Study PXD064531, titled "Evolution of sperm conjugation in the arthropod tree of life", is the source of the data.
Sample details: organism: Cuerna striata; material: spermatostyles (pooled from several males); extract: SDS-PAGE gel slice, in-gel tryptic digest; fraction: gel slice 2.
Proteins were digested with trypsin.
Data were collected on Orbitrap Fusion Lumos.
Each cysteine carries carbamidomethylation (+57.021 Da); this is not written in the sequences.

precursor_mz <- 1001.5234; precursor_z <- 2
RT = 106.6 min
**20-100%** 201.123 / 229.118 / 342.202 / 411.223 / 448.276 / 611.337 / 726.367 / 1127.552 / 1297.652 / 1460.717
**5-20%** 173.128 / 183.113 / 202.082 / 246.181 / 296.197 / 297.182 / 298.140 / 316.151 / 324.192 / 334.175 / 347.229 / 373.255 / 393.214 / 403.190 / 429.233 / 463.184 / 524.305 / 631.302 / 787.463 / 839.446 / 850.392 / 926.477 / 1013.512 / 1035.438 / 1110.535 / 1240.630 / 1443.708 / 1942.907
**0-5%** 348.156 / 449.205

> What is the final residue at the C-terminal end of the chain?
Lysine, K.

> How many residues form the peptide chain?
18 amino acid residues.

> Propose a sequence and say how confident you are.
N(+0.98)ILSIYGINSSIDYTTVK
Certainty: 98%

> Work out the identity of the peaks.
201.123 a2; 229.118 b2; 411.223 b4-H2O; 1297.652 y12; 1460.717 y13; 611.337 y5; 342.202 b3; 1127.552 y10; 726.367 y6; 448.276 y4; 429.233 b4; 926.477 y8; 347.229 y3; 1013.512 y9; 298.140 int(SID-H2O); 1443.708 y13-NH3; 1110.535 y10-NH3; 839.446 y7; 524.305 b5-H2O; 1240.630 y11; 246.181 y2; 324.192 b3-H2O; 316.151 int(SID); 202.082 int(NS); 334.175 int(IYG)

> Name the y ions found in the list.
y2, y3, y4, y5, y6, y7, y8, y9, y10, y11, y12 and y13.

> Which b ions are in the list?
b2, b3 and b4.